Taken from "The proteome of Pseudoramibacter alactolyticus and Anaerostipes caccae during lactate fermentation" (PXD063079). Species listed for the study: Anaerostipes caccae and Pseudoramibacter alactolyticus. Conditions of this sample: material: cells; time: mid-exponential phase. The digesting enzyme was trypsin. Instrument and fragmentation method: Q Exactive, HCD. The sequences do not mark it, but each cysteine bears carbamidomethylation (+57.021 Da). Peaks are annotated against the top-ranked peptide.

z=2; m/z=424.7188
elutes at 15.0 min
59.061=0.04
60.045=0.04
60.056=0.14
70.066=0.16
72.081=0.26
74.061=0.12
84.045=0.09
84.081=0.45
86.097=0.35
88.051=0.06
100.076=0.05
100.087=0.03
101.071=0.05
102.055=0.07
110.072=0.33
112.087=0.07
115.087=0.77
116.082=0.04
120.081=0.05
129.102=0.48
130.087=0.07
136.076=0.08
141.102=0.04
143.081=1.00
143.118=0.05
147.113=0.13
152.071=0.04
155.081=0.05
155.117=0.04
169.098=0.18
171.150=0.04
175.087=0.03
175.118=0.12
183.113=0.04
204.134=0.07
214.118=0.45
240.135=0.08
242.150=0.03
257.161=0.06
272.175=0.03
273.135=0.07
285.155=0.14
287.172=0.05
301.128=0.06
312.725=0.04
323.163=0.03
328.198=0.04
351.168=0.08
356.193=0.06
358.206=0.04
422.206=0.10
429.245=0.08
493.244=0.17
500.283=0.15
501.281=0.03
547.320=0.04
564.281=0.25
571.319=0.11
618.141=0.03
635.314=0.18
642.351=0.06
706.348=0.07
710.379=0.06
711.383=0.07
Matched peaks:
ion	m/z
imm K-NH3	84.08
a2	115.09
y1-H2O	129.10
y1-NH3	130.09
b2	143.08
y1	147.11
y2	204.13
b3	214.12
a4	257.16
b4	285.16
y3-CH4SO	287.17
a5	328.20
y3	351.17
b5	356.19
y4-CH4SO	358.21
y4	422.21
y5-CH4SO	429.25
y5	493.24
y6-CH4SO	500.28
y6	564.28
y7-CH4SO	571.32
y7	635.31
y8-CH4SO	642.35
y8	706.35
Best hit: AAAAAAAM[+15.9949]GK (99%)
Monoisotopic mass: 847.4222 Da
Intensity explained: 61%
Protein: DAK1 domain protein (HMP0721_0976, E6MG43)
Order not fixed by the main ion series: none